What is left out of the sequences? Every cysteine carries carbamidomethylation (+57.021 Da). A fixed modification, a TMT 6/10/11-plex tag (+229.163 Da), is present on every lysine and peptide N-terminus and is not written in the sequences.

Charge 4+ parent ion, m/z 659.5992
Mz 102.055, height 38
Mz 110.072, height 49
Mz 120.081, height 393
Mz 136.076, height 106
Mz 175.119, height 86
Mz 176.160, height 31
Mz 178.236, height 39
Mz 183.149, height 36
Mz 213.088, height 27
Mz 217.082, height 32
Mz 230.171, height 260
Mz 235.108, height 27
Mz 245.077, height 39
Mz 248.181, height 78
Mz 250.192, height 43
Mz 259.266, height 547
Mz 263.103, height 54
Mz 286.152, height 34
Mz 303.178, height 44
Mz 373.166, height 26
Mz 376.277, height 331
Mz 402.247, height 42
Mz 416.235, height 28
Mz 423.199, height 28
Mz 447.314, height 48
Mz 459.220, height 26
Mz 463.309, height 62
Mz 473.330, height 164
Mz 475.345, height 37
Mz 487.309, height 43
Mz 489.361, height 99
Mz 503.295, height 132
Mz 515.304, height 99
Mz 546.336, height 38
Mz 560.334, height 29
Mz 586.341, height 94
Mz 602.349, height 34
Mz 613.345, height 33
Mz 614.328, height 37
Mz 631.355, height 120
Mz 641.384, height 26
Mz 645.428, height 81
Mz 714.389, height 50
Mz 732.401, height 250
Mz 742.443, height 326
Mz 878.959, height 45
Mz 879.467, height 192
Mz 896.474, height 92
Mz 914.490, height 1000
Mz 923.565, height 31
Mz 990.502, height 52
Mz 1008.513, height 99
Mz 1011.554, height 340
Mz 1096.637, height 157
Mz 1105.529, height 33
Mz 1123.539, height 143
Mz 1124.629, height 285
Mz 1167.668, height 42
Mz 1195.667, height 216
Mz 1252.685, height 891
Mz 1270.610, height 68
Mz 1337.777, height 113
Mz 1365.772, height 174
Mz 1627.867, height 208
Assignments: immonium E (102.06) | immonium F (120.08) | y1+ (175.12) | internal DP (213.09) | internal DE-CO (217.08) | cleaved tag (230.17) | internal FD-CO (235.11) | internal DE (245.08) | internal FD (263.10) | y2-NH3+ (286.15) | y2+ (303.18) | y3+ (402.25) | y4+ (503.30) | y5-H2O+ (613.35) | y5-NH3+ (614.33) | y5+ (631.36) | y6-H2O+ (714.39) | y6+ (732.40) | b4+ (742.44) | b14++ (878.96) | y7+ (879.47) | b6-H2O+ (896.47) | b6+ (914.49) | y8-H2O+ (990.50) | y8+ (1008.51) | b7+ (1011.55) | a8+ (1096.64) | y9-H2O+ (1105.53) | y9+ (1123.54) | b8+ (1124.63) | a9+ (1167.67) | b9+ (1195.67) | b10+ (1252.69) | y10+ (1270.61) | a11+ (1337.78) | b11+ (1365.77) | b13+ (1627.87)
Peptide: RIQN(deam)GDPIAGLFDEFTQTVQR, probability 0.95
Modified residues: deamidation on N4 | Elemental formula: C113[13C]4H184N31[15N]O37 | Backbone bonds with an ion: 16 of 20 | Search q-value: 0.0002 | From protein: Probable spore germination lipoprotein YhcN (yhcN, P54598) | Position in protein: 163-183 | Observed mass: 2634.368 Da

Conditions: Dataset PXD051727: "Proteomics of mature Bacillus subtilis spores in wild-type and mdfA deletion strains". Species sampled: Bacillus subtilis PY79. Digest: trypsin. Which instrument? Orbitrap Fusion.